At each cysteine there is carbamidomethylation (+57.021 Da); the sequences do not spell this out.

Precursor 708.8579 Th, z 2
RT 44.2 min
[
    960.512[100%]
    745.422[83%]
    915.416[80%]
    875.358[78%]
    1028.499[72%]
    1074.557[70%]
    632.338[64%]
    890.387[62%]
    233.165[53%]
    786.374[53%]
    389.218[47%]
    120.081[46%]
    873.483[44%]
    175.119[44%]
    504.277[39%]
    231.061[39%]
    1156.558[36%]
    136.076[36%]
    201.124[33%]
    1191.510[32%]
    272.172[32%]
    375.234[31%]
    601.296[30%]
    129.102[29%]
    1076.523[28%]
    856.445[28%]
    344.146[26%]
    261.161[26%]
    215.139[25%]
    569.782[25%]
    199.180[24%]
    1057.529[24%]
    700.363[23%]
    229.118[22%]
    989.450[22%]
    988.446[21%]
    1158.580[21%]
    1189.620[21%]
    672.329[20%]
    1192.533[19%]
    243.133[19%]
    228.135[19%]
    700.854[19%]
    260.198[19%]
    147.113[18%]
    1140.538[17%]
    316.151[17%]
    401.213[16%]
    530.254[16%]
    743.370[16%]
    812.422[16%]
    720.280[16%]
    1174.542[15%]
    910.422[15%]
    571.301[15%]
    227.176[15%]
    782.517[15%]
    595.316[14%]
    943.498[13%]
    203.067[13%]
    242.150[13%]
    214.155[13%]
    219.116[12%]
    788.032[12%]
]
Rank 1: FLQIENAAEEPR (confidence 0.99)
PTMs: none; Error: -2.3 ppm; Explained intensity: 30%; Cleavages seen: 10 of 11; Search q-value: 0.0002; Organism: Mus musculus; Measured neutral mass: 1415.701 Da; Stretches of unproven order: F1-L2
What each peak is:
mz,ion
120.081,Imm-F
175.119,y1
233.165,a2
261.161,b2
272.172,y2
389.218,b3
401.213,y3
530.254,y4
569.782,y10-H2O++
601.296,y5
672.329,y6
786.374,y7
915.416,y8
1028.499,y9
1156.558,y10

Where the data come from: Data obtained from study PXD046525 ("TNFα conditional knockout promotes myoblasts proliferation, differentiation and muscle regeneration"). Derived from Mus musculus. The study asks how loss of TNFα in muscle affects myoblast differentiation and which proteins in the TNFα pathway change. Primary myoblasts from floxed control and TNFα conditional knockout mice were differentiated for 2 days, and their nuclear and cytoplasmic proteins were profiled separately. Digestion was done with trypsin. Spectra were acquired by HCD fragmentation; the instrument was Orbitrap Exploris 480.